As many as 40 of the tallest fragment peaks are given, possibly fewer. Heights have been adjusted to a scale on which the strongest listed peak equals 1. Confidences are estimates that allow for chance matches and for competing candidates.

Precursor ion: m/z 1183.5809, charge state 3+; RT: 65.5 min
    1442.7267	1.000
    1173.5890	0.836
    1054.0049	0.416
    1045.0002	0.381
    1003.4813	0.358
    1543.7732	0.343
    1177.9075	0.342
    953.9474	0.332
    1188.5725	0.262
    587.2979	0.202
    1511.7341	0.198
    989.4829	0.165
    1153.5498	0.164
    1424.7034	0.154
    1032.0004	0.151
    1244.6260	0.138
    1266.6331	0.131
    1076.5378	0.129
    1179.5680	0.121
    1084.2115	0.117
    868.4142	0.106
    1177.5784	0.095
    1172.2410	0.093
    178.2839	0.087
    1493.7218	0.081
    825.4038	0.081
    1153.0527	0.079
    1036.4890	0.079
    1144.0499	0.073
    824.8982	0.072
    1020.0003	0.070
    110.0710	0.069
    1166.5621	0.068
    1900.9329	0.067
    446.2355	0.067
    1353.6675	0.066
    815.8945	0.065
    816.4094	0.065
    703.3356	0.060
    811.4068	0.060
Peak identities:
446.2355	y4
703.3356	y6
1076.5378	y9
1173.5890	y10
587.2979	y10^2
1244.6260	y11
1442.7267	y13
1543.7732	y14
1900.9329	y18
1153.5498	b11
1266.6331	b12
1353.6675	b13
1424.7034	b14
1511.7341	b15
824.8982	b16^2
868.4142	b17^2
953.9474	b19^2
1003.4813	b20^2
1054.0049	b21^2
1153.0527	b23^2
1188.5725	b24^2
1493.7218	b15-H2O
815.8945	b16-H2O^2
1045.0002	b21-H2O^2
1144.0499	b23-H2O^2
1179.5680	b24-H2O^2
1177.5784	parent-H2O^3
1177.9075	parent-NH3^3
110.0710	H immonium
825.4038	b16^2 isotope
Peptide call: [Acetyl]-AADGVDERSPLLSASHSGNVTPTAPPYLQESSPR
Probability: 90%
Mods: acetylation on the N-terminus
Monoisotopic mass: 3547.7179 Da
Error: +0.8 ppm
Bonds covered: 15 of 33
Protein match: Type 2 phosphatidylinositol 4,5-bisphosphate 4-phosphatase (PIP4P2, Q8N4L2)
Position in protein: 2-35
Precursor neutral mass: 3547.721 Da

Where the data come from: The sample analysed here came from Homo sapiens. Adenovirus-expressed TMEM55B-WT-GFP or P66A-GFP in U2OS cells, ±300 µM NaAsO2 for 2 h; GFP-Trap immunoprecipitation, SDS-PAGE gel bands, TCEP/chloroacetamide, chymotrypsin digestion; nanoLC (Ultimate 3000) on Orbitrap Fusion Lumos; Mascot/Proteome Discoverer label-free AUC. Recorded for this sample: strain: U2OS; material: cells; genotype: overexpression of TMEM55B-GFP; extract: GFP immunoprecipitation, gel bands. Run on Orbitrap Fusion Lumos, fragmented with HCD.